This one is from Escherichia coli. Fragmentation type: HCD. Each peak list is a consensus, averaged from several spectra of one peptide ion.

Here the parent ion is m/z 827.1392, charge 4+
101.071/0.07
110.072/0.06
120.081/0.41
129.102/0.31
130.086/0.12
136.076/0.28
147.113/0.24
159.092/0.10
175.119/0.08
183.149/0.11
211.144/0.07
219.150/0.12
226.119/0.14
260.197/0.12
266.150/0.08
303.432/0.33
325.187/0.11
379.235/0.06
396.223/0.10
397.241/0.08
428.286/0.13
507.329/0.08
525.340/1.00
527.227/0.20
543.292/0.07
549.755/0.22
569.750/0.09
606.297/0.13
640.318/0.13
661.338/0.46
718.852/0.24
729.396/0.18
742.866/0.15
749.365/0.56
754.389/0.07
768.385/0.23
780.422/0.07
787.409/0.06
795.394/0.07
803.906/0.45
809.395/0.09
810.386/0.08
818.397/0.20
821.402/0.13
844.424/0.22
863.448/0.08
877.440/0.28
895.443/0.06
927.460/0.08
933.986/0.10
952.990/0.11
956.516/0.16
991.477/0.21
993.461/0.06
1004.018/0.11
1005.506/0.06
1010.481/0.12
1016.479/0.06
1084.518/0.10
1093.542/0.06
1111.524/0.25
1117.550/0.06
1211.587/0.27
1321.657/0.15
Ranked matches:
1) KFVC[Carbamidomethyl]VDPHDIPQVAFIDADM[Oxidation]M[Oxidation]DGM[Oxidation]PPALK: 0.99
Modifications: carbamidomethylation on C4, oxidation on M20, oxidation on M21 and oxidation on M24; Chemical formula: C145H225N35O45S4; Theoretical neutral mass: 3304.5277 Da; Protein match: Lactaldehyde reductase (fucO, P0A9S1); Species: Escherichia coli; Order taken from the database: K1-D6, P7-D9, P11-Q12, A18-D19, G23-M24, P26-A27
Ions assigned:
ion	m/z
y5	525.340
b6	749.365
b17 3+	661.338
b14 2+	803.906
immonium F	120.081
y1-H2O	129.102
b15 2+	877.440
b10	1211.587
y1	147.113
b12 2+	718.852
b13 2+	768.385
b9 2+	549.755
y8	844.424
y7	729.396
PQ internal	226.119
b10 2+	606.297
y4	428.286
y2	260.197
y1-NH3	130.086
IP-CO internal	183.149
PQV internal	325.187
PQVA internal	396.223
b16 2+	933.986
b19 2+	1084.518
y10 2+	569.750
y9-CH4SO	927.460
PPA internal	266.150
IP internal	211.144
y8-CH4SO	780.422
b14-NH3 2+	795.394
PQVAF internal	543.292
immonium Q	101.071
immonium H	110.072
PPAL internal	379.235